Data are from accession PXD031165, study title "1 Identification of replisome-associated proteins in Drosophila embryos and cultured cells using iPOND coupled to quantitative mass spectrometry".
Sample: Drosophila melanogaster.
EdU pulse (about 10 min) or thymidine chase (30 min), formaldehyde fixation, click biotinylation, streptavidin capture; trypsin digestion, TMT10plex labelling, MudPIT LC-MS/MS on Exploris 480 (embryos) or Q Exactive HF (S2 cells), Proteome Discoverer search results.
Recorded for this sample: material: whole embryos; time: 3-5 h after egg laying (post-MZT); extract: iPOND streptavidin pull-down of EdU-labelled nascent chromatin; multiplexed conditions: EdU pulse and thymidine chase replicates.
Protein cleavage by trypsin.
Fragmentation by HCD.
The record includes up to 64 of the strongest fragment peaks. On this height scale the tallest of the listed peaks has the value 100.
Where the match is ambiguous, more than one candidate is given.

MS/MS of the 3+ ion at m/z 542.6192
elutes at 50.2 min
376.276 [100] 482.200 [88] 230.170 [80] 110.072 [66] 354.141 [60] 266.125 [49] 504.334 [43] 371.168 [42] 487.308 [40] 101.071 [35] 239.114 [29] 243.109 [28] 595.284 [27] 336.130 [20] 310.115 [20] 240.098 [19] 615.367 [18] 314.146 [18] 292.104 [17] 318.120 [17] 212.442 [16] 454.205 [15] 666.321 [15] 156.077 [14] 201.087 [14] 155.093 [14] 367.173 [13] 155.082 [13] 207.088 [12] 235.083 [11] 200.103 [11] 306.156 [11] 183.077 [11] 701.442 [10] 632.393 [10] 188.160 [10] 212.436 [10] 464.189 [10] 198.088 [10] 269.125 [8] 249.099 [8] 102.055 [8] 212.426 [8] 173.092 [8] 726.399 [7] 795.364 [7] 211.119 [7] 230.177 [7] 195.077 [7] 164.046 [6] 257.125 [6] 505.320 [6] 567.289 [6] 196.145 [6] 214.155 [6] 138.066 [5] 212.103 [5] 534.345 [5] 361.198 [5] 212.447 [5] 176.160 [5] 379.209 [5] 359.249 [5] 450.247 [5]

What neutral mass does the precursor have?
It is 1624.836 Da, since (m/z − 1.00728) × 3 gives that value.

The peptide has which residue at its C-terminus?
That is lysine (K).

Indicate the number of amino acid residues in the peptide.
Residues: 12.

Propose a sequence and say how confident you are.
DTHQIAEAQQQK(+229.16)
How sure: 0.99

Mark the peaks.
immonium Q	101.071
immonium E	102.055
immonium H	110.072
int AE-CO	173.092
int AE-H2O	183.077
int AQ	200.103
int AE	201.087
int TH-CO	211.119
tag ion	230.170
int TH	239.114
int QQ	257.125
int HQ	266.125
b3-H2O	336.130
b3	354.141
y1-NH3	359.249
int THQ	367.173
y1	376.276
int HQI	379.209
int HQIA	450.247
a4	454.205
b4-H2O	464.189
b4	482.200
y2-NH3	487.308
y2	504.334
a5	567.289
b5	595.284
y3-NH3	615.367
y3	632.393
b6	666.321
b7	795.364